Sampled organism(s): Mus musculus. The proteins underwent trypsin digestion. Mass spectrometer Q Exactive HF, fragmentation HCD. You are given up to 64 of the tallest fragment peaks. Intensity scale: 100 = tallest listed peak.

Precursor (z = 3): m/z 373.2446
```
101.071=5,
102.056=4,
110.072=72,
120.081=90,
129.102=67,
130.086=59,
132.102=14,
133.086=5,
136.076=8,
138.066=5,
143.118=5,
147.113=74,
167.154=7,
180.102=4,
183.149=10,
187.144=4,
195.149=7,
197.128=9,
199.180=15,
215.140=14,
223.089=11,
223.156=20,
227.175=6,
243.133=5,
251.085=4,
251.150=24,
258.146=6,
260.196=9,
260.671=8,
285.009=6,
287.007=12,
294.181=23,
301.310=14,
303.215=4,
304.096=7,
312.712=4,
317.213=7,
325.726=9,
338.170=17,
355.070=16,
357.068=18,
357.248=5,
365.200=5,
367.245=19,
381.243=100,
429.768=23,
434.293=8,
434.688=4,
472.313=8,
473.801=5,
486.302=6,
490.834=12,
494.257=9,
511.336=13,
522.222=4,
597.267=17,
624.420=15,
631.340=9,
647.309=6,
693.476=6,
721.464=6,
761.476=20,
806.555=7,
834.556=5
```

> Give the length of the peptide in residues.
9 residues.

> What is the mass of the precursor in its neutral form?
With 1.00728 as the proton mass, (m/z − 1.00728) × 3 = 1116.712 Da.

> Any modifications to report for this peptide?
No, none.

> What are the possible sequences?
{"HLIRIQPLK": "99%"}

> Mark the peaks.
| m/z | ion |
|---|---|
| 381.243 | b6 2+ |
| 147.113 | y1 |
| 110.072 | immonium H |
| 129.102 | y1-H2O |
| 130.086 | y1-NH3 |
| 251.150 | b2 |
| 429.768 | b7 2+ |
| 223.156 | a2 |
| 761.476 | b6 |
| 367.245 | prec-H2O 3+ |
| 199.180 | internal-LI-CO |
| 511.336 | internal-IRIQ |
| 490.834 | y8 2+ |
| 260.196 | y2 |
| 260.671 | b4 2+ |
| 434.293 | y7 2+ |
| 317.213 | b5 2+ |
| 227.175 | internal-LI |
| 357.248 | y3 |
| 101.071 | immonium Q |

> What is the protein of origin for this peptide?
Large ribosomal subunit protein uL30m (Mrpl30, Q9D7N6), residues 115 to 123.

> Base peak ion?
For m/z 381.243, the assignment is b6 2+: the first 6 residues (HLIRIQ), charge 2+.

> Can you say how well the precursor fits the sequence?
Referenced to the computed m/z of 373.2450, the error is -1.1 ppm.

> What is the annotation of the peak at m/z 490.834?
Ion y8 2+ is the peak at m/z 490.834: the last 8 residues (LIRIQPLK), charge 2+.